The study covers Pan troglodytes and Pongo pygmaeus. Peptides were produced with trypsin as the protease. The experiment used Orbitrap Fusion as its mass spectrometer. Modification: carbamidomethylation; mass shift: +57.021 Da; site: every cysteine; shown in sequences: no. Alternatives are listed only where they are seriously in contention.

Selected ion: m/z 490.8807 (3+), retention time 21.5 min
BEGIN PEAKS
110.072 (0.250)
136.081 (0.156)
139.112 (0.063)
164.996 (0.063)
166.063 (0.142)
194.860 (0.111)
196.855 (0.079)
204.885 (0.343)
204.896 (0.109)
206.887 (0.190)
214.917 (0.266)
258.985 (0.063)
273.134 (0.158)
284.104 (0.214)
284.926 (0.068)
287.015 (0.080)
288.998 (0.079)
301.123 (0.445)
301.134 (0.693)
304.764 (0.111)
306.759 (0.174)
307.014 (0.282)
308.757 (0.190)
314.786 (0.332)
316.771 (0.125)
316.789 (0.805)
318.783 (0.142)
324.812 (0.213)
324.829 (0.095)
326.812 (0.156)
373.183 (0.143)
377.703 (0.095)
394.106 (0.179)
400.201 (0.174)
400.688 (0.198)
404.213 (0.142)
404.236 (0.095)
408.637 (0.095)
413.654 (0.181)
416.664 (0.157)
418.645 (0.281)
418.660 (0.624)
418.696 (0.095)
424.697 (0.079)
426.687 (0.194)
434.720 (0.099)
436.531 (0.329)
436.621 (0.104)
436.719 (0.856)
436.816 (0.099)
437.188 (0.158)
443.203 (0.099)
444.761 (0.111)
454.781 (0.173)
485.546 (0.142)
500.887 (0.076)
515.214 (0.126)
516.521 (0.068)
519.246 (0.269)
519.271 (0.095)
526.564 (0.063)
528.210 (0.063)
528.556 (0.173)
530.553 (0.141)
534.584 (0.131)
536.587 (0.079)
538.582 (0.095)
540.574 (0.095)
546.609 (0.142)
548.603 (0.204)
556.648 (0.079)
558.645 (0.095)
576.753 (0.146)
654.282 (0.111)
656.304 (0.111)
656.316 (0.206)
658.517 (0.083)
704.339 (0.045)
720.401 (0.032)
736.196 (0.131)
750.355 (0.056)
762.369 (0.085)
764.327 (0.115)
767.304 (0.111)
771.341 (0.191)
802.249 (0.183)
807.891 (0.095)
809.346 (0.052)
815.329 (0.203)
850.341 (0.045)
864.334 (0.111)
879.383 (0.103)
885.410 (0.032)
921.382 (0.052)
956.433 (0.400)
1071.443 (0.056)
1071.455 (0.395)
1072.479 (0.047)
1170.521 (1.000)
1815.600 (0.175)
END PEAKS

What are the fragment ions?
110.072 Imm-H
273.134 a2
301.134 b2
400.201 b3
436.531 y11^3
519.246 y4
576.753 y10-18^2
654.282 y11^2
656.316 y5
771.341 y6
815.329 b7
956.433 y8
1071.443 y9
1170.521 y10

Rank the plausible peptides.
YHVDANDHDQTR, 0.99